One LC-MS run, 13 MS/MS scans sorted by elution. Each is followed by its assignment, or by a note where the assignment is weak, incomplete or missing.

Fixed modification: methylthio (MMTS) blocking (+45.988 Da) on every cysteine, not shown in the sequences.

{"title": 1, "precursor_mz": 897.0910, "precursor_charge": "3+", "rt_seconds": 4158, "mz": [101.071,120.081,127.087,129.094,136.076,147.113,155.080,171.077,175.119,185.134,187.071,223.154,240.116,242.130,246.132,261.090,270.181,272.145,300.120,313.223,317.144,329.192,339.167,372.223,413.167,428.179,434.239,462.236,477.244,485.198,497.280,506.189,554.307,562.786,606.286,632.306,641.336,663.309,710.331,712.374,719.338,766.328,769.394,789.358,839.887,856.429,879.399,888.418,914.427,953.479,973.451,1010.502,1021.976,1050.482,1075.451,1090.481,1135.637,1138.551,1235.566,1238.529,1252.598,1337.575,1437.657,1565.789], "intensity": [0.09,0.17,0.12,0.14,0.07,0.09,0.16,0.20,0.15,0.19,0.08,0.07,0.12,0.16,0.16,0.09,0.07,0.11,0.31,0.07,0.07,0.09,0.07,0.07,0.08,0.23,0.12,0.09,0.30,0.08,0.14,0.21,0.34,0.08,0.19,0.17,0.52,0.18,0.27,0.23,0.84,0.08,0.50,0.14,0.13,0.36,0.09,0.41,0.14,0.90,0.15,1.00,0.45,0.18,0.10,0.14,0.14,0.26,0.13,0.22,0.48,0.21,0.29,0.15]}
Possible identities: {"GFSGLQGPP[+15.9949]GPP[+15.9949]GAP[+15.9949]GEQGPSGASGPAGPR": "favoured"}
Ion assignments: 175.119 y1 +R, 329.192 y3 +GP, 497.280 y5 +PA, 554.307 y6 +G, 641.336 y7 +S, 712.374 y8 +A, 769.394 y9 +G, 856.429 y10 +S, 953.479 y11 +P, 477.244 y11++, 1010.502 y12 +G, 1138.551 y13 +Q, 1437.657 y16 +P[+15.9949]GE, 719.338 y16++, 839.887 y19++ +P[+15.9949]GA, 888.418 y20++ +P, 973.451 y22++ +P[+15.9949]G, 1021.976 y23++ +P, 1050.482 y24++ +G, 462.236 b5, 914.427 b10, 1252.598 b14, 710.331 y16-H2O++, 879.399 y20-H2O++, 1235.566 b14-NH3, 434.239 a5, 127.087 int GP-CO, 155.080 int GP, 171.077 int P[+15.9949]G, 187.071 int GE, 300.120 int P[+15.9949]GE, 339.167 int PP[+15.9949]GA, 428.179 int P[+15.9949]GEQ, 485.198 int P[+15.9949]GEQG, 101.071 imm(Q), 120.081 imm(F)

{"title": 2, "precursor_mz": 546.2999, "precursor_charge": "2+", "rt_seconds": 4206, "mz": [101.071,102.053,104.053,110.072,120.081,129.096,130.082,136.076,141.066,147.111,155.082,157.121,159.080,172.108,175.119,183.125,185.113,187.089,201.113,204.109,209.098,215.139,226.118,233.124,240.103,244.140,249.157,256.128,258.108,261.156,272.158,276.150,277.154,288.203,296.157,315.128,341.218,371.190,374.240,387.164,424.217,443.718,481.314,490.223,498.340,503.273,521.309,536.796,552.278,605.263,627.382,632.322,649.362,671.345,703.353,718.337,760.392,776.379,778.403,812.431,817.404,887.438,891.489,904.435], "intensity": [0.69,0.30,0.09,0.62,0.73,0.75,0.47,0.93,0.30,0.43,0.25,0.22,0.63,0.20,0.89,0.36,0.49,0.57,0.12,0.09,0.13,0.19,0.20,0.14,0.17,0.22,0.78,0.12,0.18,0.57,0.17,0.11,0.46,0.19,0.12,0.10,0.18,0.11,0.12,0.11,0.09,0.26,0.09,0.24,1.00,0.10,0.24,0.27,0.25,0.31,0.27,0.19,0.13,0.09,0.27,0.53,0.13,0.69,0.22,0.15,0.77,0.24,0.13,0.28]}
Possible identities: {"QALEQFINK with an M+1 precursor": "secure"}
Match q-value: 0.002
Protein match: Sorting nexin 3 (SNX3, Q5ZIA3)
Organism: Gallus gallus
Ion assignments: 147.111 y1 +K, 261.156 y2 +N, 374.240 y3 +I, 521.309 y4 +F, 649.362 y5 +Q, 778.403 y6 +E, 891.489 y7 +L, 760.392 y6-H2O, 296.157 b3-NH3, 424.217 b4-H2O, 552.278 b5-H2O, 812.431 b7-H2O, 101.071 a1, 172.108 a2, 536.796 precursor-H2O++, 371.190 int LEQ, 120.081 imm(F)

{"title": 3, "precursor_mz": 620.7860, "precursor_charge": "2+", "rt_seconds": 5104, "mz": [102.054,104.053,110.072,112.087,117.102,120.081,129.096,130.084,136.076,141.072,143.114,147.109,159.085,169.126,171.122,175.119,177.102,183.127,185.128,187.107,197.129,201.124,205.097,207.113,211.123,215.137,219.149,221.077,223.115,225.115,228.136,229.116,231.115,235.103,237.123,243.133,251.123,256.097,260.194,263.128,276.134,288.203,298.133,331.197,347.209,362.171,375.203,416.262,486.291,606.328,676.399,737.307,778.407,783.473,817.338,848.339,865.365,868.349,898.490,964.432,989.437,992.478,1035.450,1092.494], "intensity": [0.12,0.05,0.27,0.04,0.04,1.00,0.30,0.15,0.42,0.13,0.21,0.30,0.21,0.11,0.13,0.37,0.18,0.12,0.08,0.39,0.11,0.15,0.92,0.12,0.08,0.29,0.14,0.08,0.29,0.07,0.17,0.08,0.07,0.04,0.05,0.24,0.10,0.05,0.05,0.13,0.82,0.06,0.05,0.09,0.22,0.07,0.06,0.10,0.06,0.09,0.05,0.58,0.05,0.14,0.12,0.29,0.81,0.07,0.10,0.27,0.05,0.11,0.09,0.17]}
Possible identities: {"FGAVQDGCGALR with an M+1 precursor": "secure"}
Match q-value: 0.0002
Protein match: Prolactin regulatory element binding (PREB, A0A8V0XWC7)
Organism: Gallus gallus
Ion assignments: 175.119 y1 +R, 288.203 y2 +L, 416.262 y4 +GA, 737.307 y7 +DGC, 865.365 y8 +Q, 964.432 y9 +V, 1092.494 y11 +GA, 205.097 b2 +FG, 276.134 b3 +A, 375.203 b4 +V, 848.339 y8-NH3, 177.102 a2, 347.209 a4, 185.128 int AL, 228.136 int VQ, 112.087 imm(R-NH3), 120.081 imm(F)

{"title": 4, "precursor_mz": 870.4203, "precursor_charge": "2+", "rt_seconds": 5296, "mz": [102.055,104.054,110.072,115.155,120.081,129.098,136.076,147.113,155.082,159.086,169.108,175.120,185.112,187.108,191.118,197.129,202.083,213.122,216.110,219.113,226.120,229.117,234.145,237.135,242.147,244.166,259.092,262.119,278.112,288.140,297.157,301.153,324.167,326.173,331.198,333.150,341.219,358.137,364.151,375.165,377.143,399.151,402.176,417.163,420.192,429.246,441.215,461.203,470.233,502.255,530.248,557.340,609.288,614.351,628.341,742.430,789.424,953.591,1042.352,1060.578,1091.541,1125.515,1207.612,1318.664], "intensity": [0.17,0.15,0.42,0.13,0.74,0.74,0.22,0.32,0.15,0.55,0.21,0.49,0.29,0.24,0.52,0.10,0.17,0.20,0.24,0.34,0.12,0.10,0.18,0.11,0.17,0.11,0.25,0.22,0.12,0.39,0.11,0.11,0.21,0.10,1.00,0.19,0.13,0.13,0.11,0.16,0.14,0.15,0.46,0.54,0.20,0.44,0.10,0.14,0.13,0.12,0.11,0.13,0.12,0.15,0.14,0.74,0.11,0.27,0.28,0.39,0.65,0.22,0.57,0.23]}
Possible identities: {"AFNSIDPTFDNSVPSK with an M+1 precursor": "probable"}
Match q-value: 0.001
Ion assignments: 147.113 y1 +K, 234.145 y2 +S, 331.198 y3 +P, 1091.541 y10, 219.113 b2 +AF, 420.192 b4 +NS, 402.176 b4-H2O, 191.118 a2, 301.153 int NSV, 326.173 int IDP, 364.151 int TFD, 377.143 int FDN, 461.203 int DPTF, 120.081 imm(F)

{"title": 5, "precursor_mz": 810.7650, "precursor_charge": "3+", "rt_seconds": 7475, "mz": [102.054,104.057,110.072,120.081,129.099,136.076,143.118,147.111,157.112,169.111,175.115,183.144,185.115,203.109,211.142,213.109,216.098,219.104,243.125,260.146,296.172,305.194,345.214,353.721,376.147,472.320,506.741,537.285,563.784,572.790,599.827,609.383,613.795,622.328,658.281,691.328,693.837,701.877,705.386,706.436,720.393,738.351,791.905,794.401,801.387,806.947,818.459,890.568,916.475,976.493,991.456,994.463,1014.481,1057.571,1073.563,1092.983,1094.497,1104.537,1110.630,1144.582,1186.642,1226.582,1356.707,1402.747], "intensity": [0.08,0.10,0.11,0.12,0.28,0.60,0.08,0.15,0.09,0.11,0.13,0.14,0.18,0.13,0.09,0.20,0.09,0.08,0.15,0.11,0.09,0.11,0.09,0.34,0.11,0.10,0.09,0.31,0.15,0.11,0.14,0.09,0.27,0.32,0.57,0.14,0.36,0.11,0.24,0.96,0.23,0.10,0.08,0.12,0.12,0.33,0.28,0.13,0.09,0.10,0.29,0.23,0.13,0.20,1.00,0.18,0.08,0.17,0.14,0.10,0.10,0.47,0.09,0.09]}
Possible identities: {"KQPAGGYNITNVLPSAPDIAQFK with an M+1 precursor": "uncertain"}
Ion assignments: 147.111 y1 +K, 976.493 y9, 1073.563 y10 +P, 537.285 y10++, 1186.642 y11 +L, 1144.582 b11, 572.790 b11++, 622.328 b12++ +V, 1356.707 b13 +L, 203.109 y3-NH3++, 120.081 b2-H2O++, 563.784 b11-H2O++, 136.076 imm(Y)

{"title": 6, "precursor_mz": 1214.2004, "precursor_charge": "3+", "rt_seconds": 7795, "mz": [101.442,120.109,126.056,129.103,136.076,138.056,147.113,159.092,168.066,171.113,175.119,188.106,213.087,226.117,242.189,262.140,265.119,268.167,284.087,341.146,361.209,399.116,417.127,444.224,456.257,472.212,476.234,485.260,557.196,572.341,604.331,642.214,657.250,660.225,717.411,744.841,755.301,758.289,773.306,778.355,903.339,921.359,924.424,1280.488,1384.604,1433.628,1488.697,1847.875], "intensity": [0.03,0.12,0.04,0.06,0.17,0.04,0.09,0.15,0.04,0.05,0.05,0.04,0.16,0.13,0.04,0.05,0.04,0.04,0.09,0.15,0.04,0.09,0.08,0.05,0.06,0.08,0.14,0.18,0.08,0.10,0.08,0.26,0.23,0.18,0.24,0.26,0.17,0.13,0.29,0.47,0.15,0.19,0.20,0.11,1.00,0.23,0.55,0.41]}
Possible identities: {"EGDDWGIVPQDGSGDTYPDFPEDSDIDLKDVDK with an M+1 precursor": "probable"}
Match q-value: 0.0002
Protein match: Peptidyl-prolyl cis-trans isomerase D (PPID, E1BXG9)
Organism: Gallus gallus
Ion assignments: 147.113 y1 +K, 262.140 y2 +D, 361.209 y3 +V, 476.234 y4 +D, 604.331 y5 +K, 717.411 y6 +L, 1488.697 y13, 1847.875 y16 +PDF, 924.424 y16++, 1384.604 y25++, 417.127 b4, 660.225 b6 +WG, 773.306 b7 +I, 129.103 y1-H2O, 284.087 b3-H2O, 399.116 b4-H2O, 642.214 b6-H2O, 755.301 b7-H2O, 171.113 int GI, 213.087 int PD, 226.117 int PQ, 265.119 int TY, 341.146 int PQD, 456.257 int WGIV, 136.076 imm(Y), 159.092 imm(W)

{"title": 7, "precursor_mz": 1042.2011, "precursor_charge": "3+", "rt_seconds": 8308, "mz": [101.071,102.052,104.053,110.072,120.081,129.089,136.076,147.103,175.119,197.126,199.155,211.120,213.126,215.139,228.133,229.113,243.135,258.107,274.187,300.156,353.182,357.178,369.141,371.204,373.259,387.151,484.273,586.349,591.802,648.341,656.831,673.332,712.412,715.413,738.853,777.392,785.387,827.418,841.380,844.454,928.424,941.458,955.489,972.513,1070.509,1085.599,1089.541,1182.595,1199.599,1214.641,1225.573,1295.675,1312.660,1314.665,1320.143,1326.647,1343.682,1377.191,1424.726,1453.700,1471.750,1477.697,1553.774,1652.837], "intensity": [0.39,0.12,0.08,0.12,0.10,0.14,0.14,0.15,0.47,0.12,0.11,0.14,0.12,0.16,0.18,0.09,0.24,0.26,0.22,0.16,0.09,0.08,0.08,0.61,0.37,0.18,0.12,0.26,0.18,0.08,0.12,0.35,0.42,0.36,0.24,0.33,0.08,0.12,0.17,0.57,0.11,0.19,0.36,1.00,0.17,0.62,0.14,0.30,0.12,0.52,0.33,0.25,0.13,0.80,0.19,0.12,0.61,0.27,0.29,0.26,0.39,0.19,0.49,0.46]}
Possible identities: {"LEQIQLDREGLEEVQEEIQEENVVVR with an M+1 precursor": "secure"}
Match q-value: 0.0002
Protein match: Lymphocyte-specific protein 1 pseudo 1 (LSP1P1, A0A8V1A0S3)
Organism: Gallus gallus
Ion assignments: 175.119 y1 +R, 274.187 y2 +V, 373.259 y3 +V, 715.413 y6 +ENV, 844.454 y7 +E, 972.513 y8 +Q, 1085.599 y9 +I, 1214.641 y10 +E, 1343.682 y11 +E, 1471.750 y12 +Q, 1377.191 y23++, 243.135 b2 +LE, 484.273 b4 +QI, 1182.595 b10, 591.802 b10++, 1295.675 b11 +L, 648.341 b11++, 1424.726 b12 +E, 1553.774 b13 +E, 777.392 b13++, 1652.837 b14 +V, 955.489 b16++ +QE, 1326.647 b22++, 827.418 y7-NH3, 1453.700 y12-H2O, 353.182 b3-H2O, 215.139 a2, 228.133 int VQ, 258.107 int EQ, 300.156 int EGL, 357.178 int QLD, 369.141 int QEE-H2O, 387.151 int QEE, 101.071 imm(Q)

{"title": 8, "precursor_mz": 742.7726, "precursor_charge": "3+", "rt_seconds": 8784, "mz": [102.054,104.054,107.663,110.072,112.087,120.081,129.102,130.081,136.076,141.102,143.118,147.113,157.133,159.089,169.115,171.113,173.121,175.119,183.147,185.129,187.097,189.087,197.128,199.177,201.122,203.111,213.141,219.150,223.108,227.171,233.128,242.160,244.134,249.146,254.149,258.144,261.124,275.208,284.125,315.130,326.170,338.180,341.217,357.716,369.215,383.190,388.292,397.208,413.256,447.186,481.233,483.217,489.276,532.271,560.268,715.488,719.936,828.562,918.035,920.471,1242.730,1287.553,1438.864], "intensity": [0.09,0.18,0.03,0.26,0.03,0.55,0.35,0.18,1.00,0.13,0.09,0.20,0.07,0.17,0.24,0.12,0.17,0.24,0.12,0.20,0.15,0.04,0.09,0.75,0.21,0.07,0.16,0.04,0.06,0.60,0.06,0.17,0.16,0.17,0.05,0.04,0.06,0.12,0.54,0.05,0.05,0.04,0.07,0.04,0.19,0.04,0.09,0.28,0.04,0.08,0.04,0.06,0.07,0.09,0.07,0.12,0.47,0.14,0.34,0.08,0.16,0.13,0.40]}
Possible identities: {"LLYPADLPVGNDQLLTILKK with an M+2 precursor": "probable"}
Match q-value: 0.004
Ion assignments: 147.113 y1 +K, 275.208 y2 +K, 388.292 y3 +L, 1438.864 y13, 719.936 y13++, 918.035 y17++, 129.102 y1-H2O, 254.149 int PVG, 284.125 int PAD, 326.170 int DLP, 397.208 int PADL, 447.186 int YPAD, 483.217 int PVGND, 136.076 imm(Y)

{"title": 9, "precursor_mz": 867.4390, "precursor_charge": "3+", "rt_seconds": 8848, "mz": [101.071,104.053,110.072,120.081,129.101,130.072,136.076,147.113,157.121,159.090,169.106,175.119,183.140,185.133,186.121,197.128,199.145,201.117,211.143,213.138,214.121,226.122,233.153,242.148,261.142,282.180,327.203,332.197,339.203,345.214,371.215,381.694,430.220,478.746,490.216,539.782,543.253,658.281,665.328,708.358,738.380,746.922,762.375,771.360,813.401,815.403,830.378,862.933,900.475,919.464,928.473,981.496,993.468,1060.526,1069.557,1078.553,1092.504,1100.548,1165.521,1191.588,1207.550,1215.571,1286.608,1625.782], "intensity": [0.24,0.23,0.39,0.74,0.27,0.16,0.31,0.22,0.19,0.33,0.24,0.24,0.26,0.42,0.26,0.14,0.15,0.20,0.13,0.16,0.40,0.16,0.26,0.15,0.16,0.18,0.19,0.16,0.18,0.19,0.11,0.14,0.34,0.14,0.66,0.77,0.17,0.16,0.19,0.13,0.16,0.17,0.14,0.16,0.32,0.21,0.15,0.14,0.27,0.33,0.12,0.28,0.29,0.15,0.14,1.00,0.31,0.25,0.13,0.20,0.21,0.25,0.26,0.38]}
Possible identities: {"YPVIFDSNGVVLSMPPIIN[+0.9840]GDHSK": "favoured"}
Ion assignments: 147.113 y1 +K, 543.253 y5, 658.281 y6 +N[+0.9840], 771.360 y7 +I, 981.496 y9 +PI, 1078.553 y10 +P, 539.782 y10++, 993.468 b9, 129.101 y1-H2O, 332.197 a3, 104.053 imm(M), 110.072 imm(H), 120.081 imm(F), 136.076 imm(Y)

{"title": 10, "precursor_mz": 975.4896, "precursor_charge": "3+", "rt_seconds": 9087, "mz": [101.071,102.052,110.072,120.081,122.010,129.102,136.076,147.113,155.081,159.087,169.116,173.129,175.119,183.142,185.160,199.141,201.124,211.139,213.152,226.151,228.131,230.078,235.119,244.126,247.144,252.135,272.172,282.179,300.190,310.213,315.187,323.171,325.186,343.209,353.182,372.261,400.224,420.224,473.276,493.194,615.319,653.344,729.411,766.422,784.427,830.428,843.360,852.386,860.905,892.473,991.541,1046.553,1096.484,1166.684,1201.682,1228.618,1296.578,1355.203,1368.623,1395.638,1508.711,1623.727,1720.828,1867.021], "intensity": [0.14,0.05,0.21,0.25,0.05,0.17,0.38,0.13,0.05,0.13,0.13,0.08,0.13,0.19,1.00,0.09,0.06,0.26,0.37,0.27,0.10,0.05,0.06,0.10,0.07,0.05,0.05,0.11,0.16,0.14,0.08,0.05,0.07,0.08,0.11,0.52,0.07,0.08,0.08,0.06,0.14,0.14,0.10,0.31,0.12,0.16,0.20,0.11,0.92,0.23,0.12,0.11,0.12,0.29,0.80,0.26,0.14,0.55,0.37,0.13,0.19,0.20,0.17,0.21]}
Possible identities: {"EPPPHLLPPPGAPPGTPSCYWMLVAPR with an M+1 precursor": "probable"}
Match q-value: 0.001
Protein match: FERM domain containing kindlin 3 (FERMT3, A0A8V0X5F9)
Organism: Gallus gallus
Ion assignments: 175.119 y1 +R, 272.172 y2 +P, 343.209 y3 +A, 1368.623 y11, 1623.727 y14 +PGT, 860.905 y15++ +P, 784.427 b7, 852.386 y15-NH3++, 653.344 b6-H2O, 766.422 b7-H2O, 252.135 int PPG, 323.171 int PPGA, 353.182 int PPGT, 420.224 int PPPGA, 110.072 imm(H), 136.076 imm(Y)

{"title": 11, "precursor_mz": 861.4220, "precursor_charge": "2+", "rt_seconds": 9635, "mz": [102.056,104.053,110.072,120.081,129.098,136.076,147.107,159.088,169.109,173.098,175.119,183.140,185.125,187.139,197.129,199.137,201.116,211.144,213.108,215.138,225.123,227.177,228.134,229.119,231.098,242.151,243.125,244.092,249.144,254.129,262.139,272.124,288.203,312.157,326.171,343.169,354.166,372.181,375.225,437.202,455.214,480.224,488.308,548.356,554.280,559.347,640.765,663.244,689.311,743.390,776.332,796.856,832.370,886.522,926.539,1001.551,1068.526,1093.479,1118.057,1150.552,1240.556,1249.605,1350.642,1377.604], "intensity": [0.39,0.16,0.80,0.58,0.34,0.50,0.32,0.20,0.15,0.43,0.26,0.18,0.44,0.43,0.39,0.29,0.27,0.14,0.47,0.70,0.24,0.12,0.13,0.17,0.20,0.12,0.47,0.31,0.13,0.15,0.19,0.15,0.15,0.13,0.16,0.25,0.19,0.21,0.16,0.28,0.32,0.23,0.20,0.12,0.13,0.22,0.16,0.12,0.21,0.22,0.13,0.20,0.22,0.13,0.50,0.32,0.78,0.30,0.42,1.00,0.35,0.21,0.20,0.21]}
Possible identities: {"ELETVCN[+0.9840]DVLALLDK": "secure"}
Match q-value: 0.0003
Ion assignments: 262.139 y2 +DK, 375.225 y3 +L, 488.308 y4 +L, 559.347 y5 +A, 886.522 y8 +DVL, 1001.551 y9 +N[+0.9840], 1150.552 y10 +C, 1249.605 y11 +V, 1350.642 y12 +T, 372.181 b3 +ELE, 225.123 b2-H2O, 354.166 b3-H2O, 455.214 b4-H2O, 554.280 b5-H2O, 102.056 a1, 215.138 a2

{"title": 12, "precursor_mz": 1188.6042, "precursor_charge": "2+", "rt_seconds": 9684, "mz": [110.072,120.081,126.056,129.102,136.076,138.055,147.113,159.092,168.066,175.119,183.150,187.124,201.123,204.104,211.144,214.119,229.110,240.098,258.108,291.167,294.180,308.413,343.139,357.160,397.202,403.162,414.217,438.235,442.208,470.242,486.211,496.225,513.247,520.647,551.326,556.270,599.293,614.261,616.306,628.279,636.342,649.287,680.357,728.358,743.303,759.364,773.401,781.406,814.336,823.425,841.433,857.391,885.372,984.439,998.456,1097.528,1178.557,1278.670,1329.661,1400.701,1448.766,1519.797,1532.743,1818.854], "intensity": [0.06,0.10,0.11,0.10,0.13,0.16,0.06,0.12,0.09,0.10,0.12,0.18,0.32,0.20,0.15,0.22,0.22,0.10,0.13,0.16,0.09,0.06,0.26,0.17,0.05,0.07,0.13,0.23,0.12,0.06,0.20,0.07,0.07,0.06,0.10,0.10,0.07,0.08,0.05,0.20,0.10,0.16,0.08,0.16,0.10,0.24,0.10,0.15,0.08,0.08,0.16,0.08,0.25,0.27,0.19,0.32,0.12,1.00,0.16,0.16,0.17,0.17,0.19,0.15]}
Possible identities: {"IPMGAEQEAAVPITWTEIFSGK with an M+1 precursor": "secure"}
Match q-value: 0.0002
Protein match: Tyrosine-protein phosphatase non-receptor type 23 (PTPN23, A0A8V1ADX0)
Organism: Gallus gallus
Ion assignments: 147.113 y1 +K, 291.167 y3 +SG, 438.235 y4 +F, 551.326 y5 +I, 680.357 y6 +E, 781.406 y7 +T, 1278.670 y11, 1448.766 y13 +AV, 1519.797 y14 +A, 211.144 b2 +IP, 470.242 b5 +MGA, 599.293 b6 +E, 998.456 b10, 1097.528 b11 +V, 129.102 y1-H2O, 183.150 a2, 240.098 int GAE-H2O, 258.108 int GAE, 357.160 int PMGA, 614.261 int PMGAEQ, 728.358 int PITWTE, 120.081 imm(F), 159.092 imm(W)

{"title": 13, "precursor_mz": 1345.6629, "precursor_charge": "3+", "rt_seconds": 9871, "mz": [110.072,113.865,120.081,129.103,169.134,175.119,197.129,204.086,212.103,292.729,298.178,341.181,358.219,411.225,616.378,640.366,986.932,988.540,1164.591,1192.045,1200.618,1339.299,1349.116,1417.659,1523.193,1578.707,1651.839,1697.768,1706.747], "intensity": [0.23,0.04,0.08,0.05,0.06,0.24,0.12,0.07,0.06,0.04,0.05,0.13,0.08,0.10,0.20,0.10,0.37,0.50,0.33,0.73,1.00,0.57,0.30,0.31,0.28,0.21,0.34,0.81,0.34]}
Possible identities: {"LTTGGPLPDKLQDALMPVVDHEQCTQPDWWGSLAIR with an M+1 precursor": "probable"}
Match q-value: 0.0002
Protein match: Chymotrypsin like elastase 3B (CELA3B, A0A8V0YWP8)
Organism: Gallus gallus
Ion assignments: 175.119 y1 +R, 616.378 y6, 988.540 y8 +WW, 1200.618 y10 +PD, 1578.707 y13 +CTQ, 1706.747 y14 +Q, 986.932 y16++ +HE, 1192.045 y20++, 1697.768 y29++, 640.366 b7, 1651.839 b16, 1164.591 b22++, 1417.659 b26++, 197.129 b2-H2O, 298.178 b3-H2O, 1339.299 precursor-H2O+++, 212.103 int GGP, 341.181 int PDK, 110.072 imm(H)

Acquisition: Origin (species): Gallus gallus. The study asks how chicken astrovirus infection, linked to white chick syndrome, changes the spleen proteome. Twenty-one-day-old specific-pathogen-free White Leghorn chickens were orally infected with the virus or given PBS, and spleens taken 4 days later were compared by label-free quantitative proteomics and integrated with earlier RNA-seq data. Experimental condition: strain: specific-pathogen-free White Leghorn; material: spleen; time: 4 days post-infection. The digesting enzyme was trypsin. The measurements were made on Q Exactive.